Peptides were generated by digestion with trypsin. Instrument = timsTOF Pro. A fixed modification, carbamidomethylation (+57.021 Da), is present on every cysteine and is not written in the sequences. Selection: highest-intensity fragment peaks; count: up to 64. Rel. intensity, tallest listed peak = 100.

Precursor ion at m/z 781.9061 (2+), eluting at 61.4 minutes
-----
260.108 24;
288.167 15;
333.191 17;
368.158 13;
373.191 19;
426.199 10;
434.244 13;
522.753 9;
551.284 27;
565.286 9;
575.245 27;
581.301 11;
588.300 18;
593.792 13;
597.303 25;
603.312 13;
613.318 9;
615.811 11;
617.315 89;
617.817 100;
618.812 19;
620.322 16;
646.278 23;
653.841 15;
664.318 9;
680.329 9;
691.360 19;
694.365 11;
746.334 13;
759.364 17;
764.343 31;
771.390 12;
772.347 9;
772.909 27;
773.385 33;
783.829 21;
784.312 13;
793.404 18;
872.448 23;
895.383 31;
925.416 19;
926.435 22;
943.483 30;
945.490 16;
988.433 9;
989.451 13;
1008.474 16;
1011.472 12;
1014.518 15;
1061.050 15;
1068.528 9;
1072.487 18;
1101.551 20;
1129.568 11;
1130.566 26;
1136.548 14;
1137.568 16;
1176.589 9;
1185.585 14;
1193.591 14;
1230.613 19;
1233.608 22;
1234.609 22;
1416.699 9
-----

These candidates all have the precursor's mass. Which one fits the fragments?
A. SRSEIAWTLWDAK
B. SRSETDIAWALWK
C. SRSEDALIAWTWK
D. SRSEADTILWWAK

SRSEDALIAWTWK, labeled C.

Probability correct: 0.98
Fragment matches: 333.191 [y2] | 434.244 [y3] | 620.322 [y4] | 691.360 [y5] | 575.245 [b5] | 646.278 [b6] | 759.364 [b7] | 872.448 [b8] | 943.483 [b9] | 1129.568 [b10] | 565.286 [b10++] | 1230.613 [b11] | 615.811 [b11++] | 1416.699 [b12] | 772.909 [prec-H2O++] | 773.385 [prec-NH3++]